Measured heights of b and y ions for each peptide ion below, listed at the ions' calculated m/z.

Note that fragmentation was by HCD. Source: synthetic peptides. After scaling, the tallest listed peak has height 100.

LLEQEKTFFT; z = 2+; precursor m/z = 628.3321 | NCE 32
120.0655: 65 <y1>
227.1754: 100 <b2>
267.1339: 53 <y2>
356.2180: 17 <b3>
484.2766: 9 <b4>
515.2500: 15 <y4>
571.7900: 3 <y9^2>
613.3192: 17 <b5>
643.3450: 32 <y5>
741.4141: 12 <b6>
772.3876: 30 <y6>
842.4618: 30 <b7>
900.4462: 24 <y7>
989.5302: 37 <b8>
1029.4888: 66 <y8>
1136.5986: 9 <b9>
1142.5729: 15 <y9>

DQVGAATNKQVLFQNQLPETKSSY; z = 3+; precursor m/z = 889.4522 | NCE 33
182.0812: 11 <y1>
244.0928: 100 <b2>
269.1132: 6 <y2>
343.1612: 13 <b3>
356.1452: 1 <y3>
400.1827: 6 <b4>
406.1953: 9 <y7^2>
443.2249: 3 <b9^2>
471.2198: 6 <b5>
484.2402: 17 <y4>
507.2542: 9 <b10^2>
542.2569: 4 <b6>
556.7884: 3 <b11^2>
585.2878: 17 <y5>
613.3304: 4 <b12^2>
643.3046: 1 <b7>
686.8646: 2 <b13^2>
714.3304: 3 <y6>
750.8939: 1 <b14^2>
757.3475: 2 <b8>
807.9153: 2 <b15^2>
811.3832: 61 <y7>
871.9446: 4 <b16^2>
885.4424: 2 <b9>
924.4673: 8 <y8>
1013.5010: 8 <b10>
1052.5259: 1 <y9>
1112.5695: 8 <b11>
1162.5977: 2 <y21^2>
1166.5688: 4 <y10>
1225.6536: 5 <b12>
1372.7219: 1 <b13>

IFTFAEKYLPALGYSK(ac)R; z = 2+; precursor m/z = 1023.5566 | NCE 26
175.1190: 3 <y1>
261.1598: 3 <b2>
362.2074: 5 <b3>
432.2565: 3 <y3>
580.3130: 3 <b5>
605.3350: 3 <y10^2>
652.3413: 10 <y5>
709.3555: 8 <b6>
837.4505: 8 <b7>
842.9565: 4 <y14^2>
893.4803: 10 <y15^2>
933.5153: 100 <y8>
1000.5139: 20 <b8>
1046.5994: 26 <y9>
1113.5979: 29 <b9>
1209.6626: 40 <y10>
1210.6506: 25 <b10>
1337.7576: 15 <y11>
1466.8002: 9 <y12>

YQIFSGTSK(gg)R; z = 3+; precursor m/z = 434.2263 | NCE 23
175.1190: 6 <y1>
252.6481: 10 <y3^2>
292.1292: 100 <b2>
303.1719: 17 <y4^2>
331.6826: 8 <y5^2>
375.1987: 14 <y6^2>
405.2133: 23 <b3>
417.2568: 13 <y2>
448.7329: 39 <y7^2>
504.2889: 60 <y3>
505.2749: 71 <y8^2>
552.2817: 16 <b4>
569.3042: 11 <y9^2>
605.3365: 20 <y4>
639.3137: 2 <b5>
662.3580: 30 <y5>
696.3351: 8 <b6>
749.3900: 64 <y6>
797.3828: 1 <b7>
896.4584: 17 <y7>

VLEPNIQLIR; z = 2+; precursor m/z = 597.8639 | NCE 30
175.1190: 7 <y1>
213.1598: 44 <b2>
288.2030: 4 <y2>
342.2024: 10 <b3>
401.2871: 8 <y3>
427.2664: 48 <y7^2>
491.7876: 2 <y8^2>
529.3456: 17 <y4>
642.4297: 5 <y5>
756.4727: 6 <y6>
853.5254: 100 <y7>
982.5680: 35 <y8>
1095.6521: 4 <y9>

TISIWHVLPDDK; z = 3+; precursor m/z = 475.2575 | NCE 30
147.1128: 27 <y1>
215.1390: 37 <b2>
262.1397: 99 <y2>
302.1711: 2 <b3>
377.1667: 8 <y3>
412.2191: 36 <y7^2>
474.2195: 95 <y4>
505.2587: 70 <y8^2>
561.8007: 5 <y9^2>
587.3035: 47 <y5>
605.3168: 100 <y10^2>
661.8588: 4 <y11^2>
686.3719: 49 <y6>
738.3933: 2 <b6>
823.4308: 42 <y7>
1009.5101: 28 <y8>

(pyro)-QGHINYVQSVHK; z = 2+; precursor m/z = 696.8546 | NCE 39
147.1128: 12 <y1>
284.1717: 36 <y2>
306.1197: 100 <b3>
383.2401: 4 <y3>
419.2037: 16 <b4>
470.2722: 8 <y4>
533.2466: 34 <b5>
598.3307: 5 <y5>
696.3100: 36 <b6>
795.3784: 11 <b7>
860.4625: 5 <y7>
923.4370: 4 <b8>
974.5054: 9 <y8>
1087.5895: 4 <y9>

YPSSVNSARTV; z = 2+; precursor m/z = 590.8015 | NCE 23
219.1339: 2 <y2>
261.1234: 16 <b2>
348.1554: 8 <b3>
373.7114: 1 <y7^2>
375.2350: 3 <y3>
435.1874: 5 <b4>
446.2722: 5 <y4>
460.7434: 6 <y9^2>
481.7382: 3 <b9^2>
509.2698: 100 <y10^2>
532.2620: 6 <b10^2>
533.3042: 9 <y5>
534.2559: 7 <b5>
647.3471: 33 <y6>
746.4155: 12 <y7>
833.4476: 14 <y8>
920.4796: 48 <y9>
962.4690: 2 <b9>
1017.5323: 8 <y10>

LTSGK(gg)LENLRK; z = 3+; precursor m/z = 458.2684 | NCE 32
147.1128: 6 <y1>
215.1390: 20 <b2>
303.2139: 12 <y2>
386.7374: 2 <y6^2>
416.2980: 9 <y3>
507.8064: 30 <y7^2>
530.3409: 36 <y4>
536.3171: 42 <y8^2>
579.8331: 100 <y9^2>
601.3304: 2 <b5>
630.3569: 81 <y10^2>
659.3835: 65 <y5>
772.4676: 98 <y6>
1014.6055: 3 <y7>
1071.6270: 11 <y8>

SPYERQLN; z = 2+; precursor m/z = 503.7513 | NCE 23
133.0608: 45 <y1>
185.0921: 34 <b2>
246.1448: 12 <y2>
348.1554: 12 <b3>
374.2034: 2 <y3>
381.1825: 15 <b6^2>
411.7089: 36 <y6^2>
437.7245: 48 <b7^2>
460.2352: 100 <y7^2>
477.1980: 9 <b4>
530.3045: 20 <y4>
633.2991: 6 <b5>
659.3471: 37 <y5>
761.3577: 22 <b6>
822.4105: 78 <y6>
874.4418: 53 <b7>
919.4632: 5 <y7>

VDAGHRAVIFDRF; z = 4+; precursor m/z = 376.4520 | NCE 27
166.0863: 14 <y1>
215.1026: 9 <b2>
236.4576: 1 <b7^3>
269.4804: 3 <b8^3>
286.1397: 2 <b3>
292.6450: 8 <y4^2>
318.6642: 11 <b6^2>
322.1874: 31 <y2>
354.1828: 65 <b7^2>
387.5490: 6 <y9^3>
403.7170: 40 <b8^2>
406.5561: 9 <y10^3>
430.2352: 11 <y11^3>
437.2143: 71 <y3>
460.2591: 5 <b9^2>
468.5775: 27 <y12^3>
512.2903: 7 <y8^2>
580.8198: 15 <y9^2>
584.2827: 100 <y4>
609.3306: 74 <y10^2>
644.8491: 5 <y11^2>
697.3668: 24 <y5>
707.3583: 23 <b7>
806.4268: 8 <b8>
867.4723: 3 <y7>

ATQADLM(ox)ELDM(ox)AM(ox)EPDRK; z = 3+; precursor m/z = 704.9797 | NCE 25
173.0921: 17 <b2>
301.1506: 9 <b3>
303.2139: 8 <y2>
372.1878: 5 <b4>
487.2147: 2 <b5>
505.2257: 6 <y8^2>
515.2936: 9 <y4>
562.7392: 4 <y9^2>
619.2812: 5 <y10^2>
644.3362: 4 <y5>
683.8025: 17 <y11^2>
757.3202: 25 <y12^2>
813.8622: 22 <y13^2>
871.3757: 56 <y14^2>
906.8943: 100 <y15^2>
970.9235: 56 <y16^2>
1009.4442: 6 <y8>
1124.4711: 2 <y9>